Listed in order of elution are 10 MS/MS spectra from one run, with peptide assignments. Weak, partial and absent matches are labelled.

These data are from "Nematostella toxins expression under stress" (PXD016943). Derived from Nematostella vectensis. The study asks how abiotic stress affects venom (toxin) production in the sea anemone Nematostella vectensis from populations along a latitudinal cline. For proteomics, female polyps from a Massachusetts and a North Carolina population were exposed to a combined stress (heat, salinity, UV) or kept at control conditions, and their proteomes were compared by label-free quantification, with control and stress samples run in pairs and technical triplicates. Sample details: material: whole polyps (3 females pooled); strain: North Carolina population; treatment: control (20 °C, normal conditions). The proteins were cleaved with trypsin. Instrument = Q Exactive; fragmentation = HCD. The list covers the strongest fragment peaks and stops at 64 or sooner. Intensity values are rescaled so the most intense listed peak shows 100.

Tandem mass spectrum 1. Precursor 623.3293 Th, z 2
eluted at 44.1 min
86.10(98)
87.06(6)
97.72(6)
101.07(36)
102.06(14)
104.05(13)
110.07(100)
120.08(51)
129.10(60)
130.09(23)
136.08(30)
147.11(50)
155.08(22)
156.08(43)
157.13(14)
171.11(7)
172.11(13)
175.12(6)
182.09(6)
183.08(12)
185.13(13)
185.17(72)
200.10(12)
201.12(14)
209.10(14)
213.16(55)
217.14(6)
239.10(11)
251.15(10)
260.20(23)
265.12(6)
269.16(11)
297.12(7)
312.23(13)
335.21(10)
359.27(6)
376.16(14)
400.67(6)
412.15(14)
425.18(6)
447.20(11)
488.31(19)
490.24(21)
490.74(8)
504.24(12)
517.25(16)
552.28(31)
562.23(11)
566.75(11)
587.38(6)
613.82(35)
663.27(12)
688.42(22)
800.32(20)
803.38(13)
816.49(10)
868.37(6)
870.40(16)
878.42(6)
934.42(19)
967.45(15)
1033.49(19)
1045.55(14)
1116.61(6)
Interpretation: QANDQTVEVIK via the M+1 peak [0.90]
PTMs: none | Explained intensity: 39% | Backbone bonds with an ion: 8 of 10 | Organism: Nematostella vectensis
Fragment matches: 86.10 imm. L/I; 129.10 y1-H2O; 147.11 y1; 101.07 a1; 613.82 precursor-H2O++; 130.09 y1-NH3; 260.20 y2; 688.42 y6; 488.31 y4; 967.45 b9-H2O; 102.06 imm. E; 1045.55 y9; 412.15 b4-NH3; 172.11 a2; 200.10 b2; 183.08 b2-NH3; 816.49 y7; 297.12 b3-NH3; 359.27 y3; 868.37 b8-H2O; 587.38 y5; 182.09 b2-H2O; 87.06 imm. N

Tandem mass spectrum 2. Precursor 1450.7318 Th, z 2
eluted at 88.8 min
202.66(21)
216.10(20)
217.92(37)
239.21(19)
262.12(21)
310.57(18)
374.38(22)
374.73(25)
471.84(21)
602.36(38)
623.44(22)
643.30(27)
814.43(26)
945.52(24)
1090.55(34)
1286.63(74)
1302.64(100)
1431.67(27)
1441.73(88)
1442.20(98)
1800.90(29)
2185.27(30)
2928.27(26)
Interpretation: NTLPSDETIKQELQPDEFPDRAEVK via the M+1 peak [0.55]; NTLPSDETIKQELQ(+0.98)PDEFPDRAEVK [0.30]; something else [0.15]
The extra dalton could be deamidation or an isotope peak.
Organism: Nematostella vectensis
Fragment matches under the best match: 1302.64 y11; 1441.73 precursor-NH3++; 602.36 y5; 1090.55 y9; 1800.90 y15; 814.43 y7; 216.10 b2

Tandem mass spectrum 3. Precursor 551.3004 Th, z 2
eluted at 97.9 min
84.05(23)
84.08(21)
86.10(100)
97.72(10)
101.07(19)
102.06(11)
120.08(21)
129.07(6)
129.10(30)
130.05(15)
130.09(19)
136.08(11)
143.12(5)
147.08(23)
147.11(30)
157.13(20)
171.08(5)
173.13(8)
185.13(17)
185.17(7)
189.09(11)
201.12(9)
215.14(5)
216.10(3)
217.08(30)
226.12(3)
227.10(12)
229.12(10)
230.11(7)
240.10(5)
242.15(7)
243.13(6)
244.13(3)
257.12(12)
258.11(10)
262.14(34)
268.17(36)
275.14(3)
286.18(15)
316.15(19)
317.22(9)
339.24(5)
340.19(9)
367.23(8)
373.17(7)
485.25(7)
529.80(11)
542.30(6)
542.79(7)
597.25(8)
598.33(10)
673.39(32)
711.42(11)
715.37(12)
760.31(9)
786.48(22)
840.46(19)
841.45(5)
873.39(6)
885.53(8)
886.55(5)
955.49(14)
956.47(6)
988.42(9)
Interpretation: (+43.01)-GLRDLLEDK [0.60]; something else [0.40]
Fragment matches: 86.10 imm. L/I; 262.14 y2; 147.11 y1; 129.10 y1-H2O; 84.05 imm. E-H2O; 84.08 imm. K-NH3; 840.46 b7; 130.09 y1-NH3; 955.49 b8; 711.42 b6; 102.06 imm. E; 598.33 b5; 373.17 y3-H2O; 542.79 precursor-NH3++; 485.25 b4; 542.30 precursor-H2O++; 244.13 y2-H2O

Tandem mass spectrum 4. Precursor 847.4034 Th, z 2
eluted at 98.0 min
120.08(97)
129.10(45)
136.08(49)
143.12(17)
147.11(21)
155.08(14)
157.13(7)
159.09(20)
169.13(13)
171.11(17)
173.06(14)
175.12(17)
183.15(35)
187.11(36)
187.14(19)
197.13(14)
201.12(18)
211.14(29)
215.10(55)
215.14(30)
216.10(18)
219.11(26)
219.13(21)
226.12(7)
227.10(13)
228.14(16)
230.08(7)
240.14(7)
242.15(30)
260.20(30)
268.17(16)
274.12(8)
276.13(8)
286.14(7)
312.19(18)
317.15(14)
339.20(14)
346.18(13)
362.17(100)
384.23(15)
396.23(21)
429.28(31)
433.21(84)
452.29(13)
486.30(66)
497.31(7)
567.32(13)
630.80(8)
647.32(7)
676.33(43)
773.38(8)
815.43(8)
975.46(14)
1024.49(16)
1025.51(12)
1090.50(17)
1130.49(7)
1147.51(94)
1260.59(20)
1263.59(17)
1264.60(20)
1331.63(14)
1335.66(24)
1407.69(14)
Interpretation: DVFAIGDC(+57.02)NNTPEIK via the M+1 peak [0.99]
PTMs: carbamidomethylation on C8 | Explained intensity: 56% | Backbone bonds with an ion: 10 of 14 | Organism: Nematostella vectensis
Fragment matches: 362.17 b3; 120.08 imm. F; 1147.51 y10; 433.21 b4; 486.30 y4; 215.10 b2; 129.10 y1-H2O; 187.11 a2; 242.15 internal-AIG; 260.20 y2; 219.11 internal-FA; 147.11 y1; 1260.59 y11; 216.10 internal-NT; 1090.50 y9; 171.11 internal-IG; 143.12 internal-IG-CO; 173.06 internal-GD; 975.46 y8; 1331.63 y12; 227.10 internal-PE; 630.80 y11++; 815.43 y7; 1130.49 y10-NH3; 286.14 internal-IGD

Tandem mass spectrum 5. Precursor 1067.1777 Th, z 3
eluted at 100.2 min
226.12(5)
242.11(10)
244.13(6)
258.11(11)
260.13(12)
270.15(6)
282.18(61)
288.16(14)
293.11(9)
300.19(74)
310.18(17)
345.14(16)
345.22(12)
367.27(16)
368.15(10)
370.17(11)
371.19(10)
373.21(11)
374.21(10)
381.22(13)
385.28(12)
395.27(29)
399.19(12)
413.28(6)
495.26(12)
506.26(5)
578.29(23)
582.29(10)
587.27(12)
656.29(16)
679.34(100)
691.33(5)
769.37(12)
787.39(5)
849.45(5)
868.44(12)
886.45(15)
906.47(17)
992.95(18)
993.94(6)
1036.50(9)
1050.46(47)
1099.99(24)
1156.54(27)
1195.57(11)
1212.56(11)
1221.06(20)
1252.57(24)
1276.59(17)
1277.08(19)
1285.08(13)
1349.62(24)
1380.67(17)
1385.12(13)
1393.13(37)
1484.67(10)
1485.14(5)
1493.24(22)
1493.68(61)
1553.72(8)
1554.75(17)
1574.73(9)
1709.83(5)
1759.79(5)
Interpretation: LVSLSEQELVDC(+57.02)DTIDKGC(+57.02)EGGLPSNAYK via the M+2 peak [0.99]
PTMs: carbamidomethylation on C12 and carbamidomethylation on C19 | Explained intensity: 67% | Backbone bonds with an ion: 19 of 28 | Organism: Nematostella vectensis
Fragment matches: 679.34 y6; 300.19 b3; 282.18 b3-H2O; 1050.46 y19++; 1393.13 y25++; 395.27 b4-H2O; 1156.54 y21++; 1349.62 y24++; 1099.99 y20++; 1252.57 y12; 1221.06 y22++; 992.95 y18++; 310.18 y2; 1380.67 y13; 906.47 y9; 1276.59 y23-NH3++; 345.14 internal-SEQ; 886.45 b8; 288.16 internal-SLS; 1285.08 y23++; 381.22 y3; 868.44 b8-H2O; 385.28 a4; 495.26 y4; 258.11 internal-EQ; 370.17 internal-PSNA; 1212.56 y22-NH3++; 1484.67 y27-NH3++; 371.19 internal-QEL; 582.29 y5; 270.15 internal-SLS-H2O; 244.13 internal-DK; 413.28 b4; 1709.83 y16; 849.45 y8

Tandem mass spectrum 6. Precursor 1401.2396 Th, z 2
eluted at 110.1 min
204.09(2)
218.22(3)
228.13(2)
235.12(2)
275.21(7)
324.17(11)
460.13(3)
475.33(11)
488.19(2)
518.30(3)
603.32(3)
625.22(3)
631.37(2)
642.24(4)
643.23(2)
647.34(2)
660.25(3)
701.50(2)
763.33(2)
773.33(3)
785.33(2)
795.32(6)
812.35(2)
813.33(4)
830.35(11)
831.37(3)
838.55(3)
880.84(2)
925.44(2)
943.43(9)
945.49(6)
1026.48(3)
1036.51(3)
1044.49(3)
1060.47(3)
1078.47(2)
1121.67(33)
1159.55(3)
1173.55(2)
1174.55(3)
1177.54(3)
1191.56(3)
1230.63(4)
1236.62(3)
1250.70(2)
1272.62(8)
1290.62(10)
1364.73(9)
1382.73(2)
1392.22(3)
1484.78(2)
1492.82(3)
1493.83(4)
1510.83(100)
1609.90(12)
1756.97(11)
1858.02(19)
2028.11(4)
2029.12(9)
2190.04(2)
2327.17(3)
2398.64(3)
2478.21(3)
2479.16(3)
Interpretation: INDDDSLGITFVPYEPGEHLISIKK via the M+1 peak [0.99]
PTMs: none | Explained intensity: 74% | Backbone bonds with an ion: 14 of 24 | Organism: Nematostella vectensis
Fragment matches: 1510.83 y13; 1121.67 y10; 1858.02 y16; 1609.90 y14; 1756.97 y15; 830.35 b8; 475.33 y4; 1290.62 b12; 943.43 b9; 2029.12 y18 13C; 1272.62 b12-H2O; 275.21 y2; 2028.11 y18; 813.33 b8-NH3; 642.24 b6-H2O; 1493.83 y13-H2O 13C; 1492.82 y13-H2O; 838.55 y7; 1191.56 b11; 460.13 internal-NDDD; 1392.22 precursor-NH3++; 1026.48 b10-H2O; 773.33 b7; 1174.55 b11-H2O 13C; 660.25 b6; 1044.49 b10; 701.50 y6; 1250.70 y11; 812.35 b8-H2O; 1173.55 b11-H2O; 925.44 b9-H2O; 228.13 b2

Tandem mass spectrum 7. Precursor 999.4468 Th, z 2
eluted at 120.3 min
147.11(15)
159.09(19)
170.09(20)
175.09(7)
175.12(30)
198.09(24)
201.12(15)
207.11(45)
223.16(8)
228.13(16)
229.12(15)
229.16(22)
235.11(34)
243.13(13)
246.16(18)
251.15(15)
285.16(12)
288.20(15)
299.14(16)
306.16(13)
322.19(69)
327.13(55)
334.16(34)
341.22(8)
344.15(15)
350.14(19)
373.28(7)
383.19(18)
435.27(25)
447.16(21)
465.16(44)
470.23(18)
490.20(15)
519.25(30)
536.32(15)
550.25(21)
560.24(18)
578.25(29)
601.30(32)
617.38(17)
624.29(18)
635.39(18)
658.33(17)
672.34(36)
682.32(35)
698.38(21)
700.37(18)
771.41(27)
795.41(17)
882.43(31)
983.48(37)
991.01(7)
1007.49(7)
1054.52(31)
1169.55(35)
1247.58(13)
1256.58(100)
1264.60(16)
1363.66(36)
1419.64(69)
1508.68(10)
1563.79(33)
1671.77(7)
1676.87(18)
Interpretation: SFDDLYSDATSLYGSEAR via the M+1 peak [0.99]
PTMs: none | Explained intensity: 46% | Backbone bonds with an ion: 14 of 17 | Organism: Nematostella vectensis
Fragment matches: 1256.58 y12; 1419.64 y13; 207.11 a2; 465.16 b4; 983.48 y9; 682.32 y6; 1169.55 y11; 235.11 b2; 1054.52 y10; 882.43 y8; 519.25 y5; 175.12 y1; 578.25 b5; 550.25 a5; 447.16 b4-H2O; 350.14 b3; 560.24 b5-H2O; 246.16 y2; 795.41 y7; 201.12 internal-SL; 344.15 internal-DDL; 229.12 internal-DL

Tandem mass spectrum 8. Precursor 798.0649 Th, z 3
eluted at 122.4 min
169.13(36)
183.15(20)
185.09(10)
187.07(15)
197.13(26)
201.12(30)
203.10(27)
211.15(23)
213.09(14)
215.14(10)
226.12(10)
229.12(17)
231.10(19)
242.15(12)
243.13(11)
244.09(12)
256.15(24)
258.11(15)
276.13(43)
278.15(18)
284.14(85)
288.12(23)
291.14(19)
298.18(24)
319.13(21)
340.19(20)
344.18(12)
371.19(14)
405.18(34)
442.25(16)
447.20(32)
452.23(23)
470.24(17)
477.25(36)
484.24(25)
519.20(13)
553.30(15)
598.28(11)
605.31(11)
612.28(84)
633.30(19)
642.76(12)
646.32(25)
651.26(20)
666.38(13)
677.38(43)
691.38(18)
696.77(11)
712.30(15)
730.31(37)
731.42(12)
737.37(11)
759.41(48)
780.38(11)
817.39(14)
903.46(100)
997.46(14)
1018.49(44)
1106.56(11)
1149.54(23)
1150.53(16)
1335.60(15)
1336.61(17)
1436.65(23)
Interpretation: FQEIAGLPVTGEMDPDTIAQMK via the M+1 peak [0.99]
PTMs: none | Explained intensity: 34% | Backbone bonds with an ion: 12 of 21 | Organism: Nematostella vectensis
Fragment matches: 903.46 y8; 759.41 b7; 1018.49 y9; 276.13 b2; 477.25 y4; 405.18 b3; 646.32 b6; 298.18 internal-PVT; 1149.54 y10; 1436.65 y13; 452.23 y8++; 278.15 y2; 691.38 y6; 1336.61 y12 13C; 1335.60 y12; 371.19 internal-QEI; 242.15 internal-IAG

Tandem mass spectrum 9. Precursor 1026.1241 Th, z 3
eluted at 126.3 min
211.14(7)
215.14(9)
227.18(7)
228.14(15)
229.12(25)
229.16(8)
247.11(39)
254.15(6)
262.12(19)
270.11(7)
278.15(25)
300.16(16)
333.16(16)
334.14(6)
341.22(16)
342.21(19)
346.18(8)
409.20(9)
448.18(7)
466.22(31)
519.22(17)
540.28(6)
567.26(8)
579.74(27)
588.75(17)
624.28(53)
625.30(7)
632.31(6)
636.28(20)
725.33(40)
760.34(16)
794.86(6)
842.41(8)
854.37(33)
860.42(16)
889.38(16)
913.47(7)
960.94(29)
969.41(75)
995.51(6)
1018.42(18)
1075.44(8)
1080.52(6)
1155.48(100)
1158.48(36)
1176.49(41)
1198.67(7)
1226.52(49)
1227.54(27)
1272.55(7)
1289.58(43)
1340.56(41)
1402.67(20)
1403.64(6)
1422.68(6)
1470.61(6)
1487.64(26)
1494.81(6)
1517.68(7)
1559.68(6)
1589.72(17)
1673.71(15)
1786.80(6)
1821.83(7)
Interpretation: KMNQEEEEGTIIDAFNAWDETGTGMMK via the M+1 peak [0.99]
PTMs: none | Explained intensity: 78% | Backbone bonds with an ion: 20 of 26 | Organism: Nematostella vectensis
Fragment matches: 1155.48 y10; 969.41 y9; 624.28 y6; 1226.52 y11; 1289.58 b11; 1176.49 b10; 1340.56 y12; 725.33 y7; 1158.48 b10-H2O; 854.37 y8; 466.22 y4; 960.94 b17++; 579.74 b10-H2O++; 1487.64 y13; 229.12 internal-ID; 278.15 y2; 1402.67 b12; 636.28 b11-H2O++; 262.12 internal-FN; 342.21 internal-IID; 1018.42 b8; 588.75 b10++; 760.34 b6; 300.16 internal-IDA; 889.38 b7; 333.16 internal-AFN; 1673.71 y15; 215.14 internal-TI; 409.20 y3; 567.26 y5; 1075.44 b9; 1272.55 b11-NH3; 1517.68 b13; 227.18 internal-II; 448.18 internal-DAFN; 1470.61 y13-NH3; 794.86 b14++; 1786.80 y16; 334.14 internal-DAF

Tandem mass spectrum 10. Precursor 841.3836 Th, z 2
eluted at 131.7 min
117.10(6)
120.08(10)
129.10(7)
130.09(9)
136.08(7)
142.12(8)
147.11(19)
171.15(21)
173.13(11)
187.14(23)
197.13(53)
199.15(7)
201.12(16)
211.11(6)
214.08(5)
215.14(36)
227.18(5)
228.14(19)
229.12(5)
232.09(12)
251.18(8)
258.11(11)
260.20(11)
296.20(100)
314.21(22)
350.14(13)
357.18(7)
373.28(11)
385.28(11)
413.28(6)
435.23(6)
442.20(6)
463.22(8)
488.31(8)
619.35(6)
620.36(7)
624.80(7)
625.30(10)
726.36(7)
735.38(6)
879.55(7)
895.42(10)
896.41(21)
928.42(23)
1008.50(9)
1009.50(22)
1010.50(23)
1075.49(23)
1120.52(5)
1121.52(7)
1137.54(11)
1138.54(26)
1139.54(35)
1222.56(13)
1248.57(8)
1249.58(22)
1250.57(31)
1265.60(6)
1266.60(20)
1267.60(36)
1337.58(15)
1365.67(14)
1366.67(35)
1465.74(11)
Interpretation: SGSLDFFSDEFFQR [0.90]
PTMs: none | Explained intensity: 12% | Backbone bonds with an ion: 6 of 13 | Organism: Nematostella vectensis | Peptide ends: one end was not made by the enzyme
Fragment matches: 928.42 y7; 1075.49 y8; 1337.58 y10; 1222.56 y9; 232.09 b3; 120.08 imm. F; 726.36 y5; 442.20 b5-H2O; 214.08 b3-H2O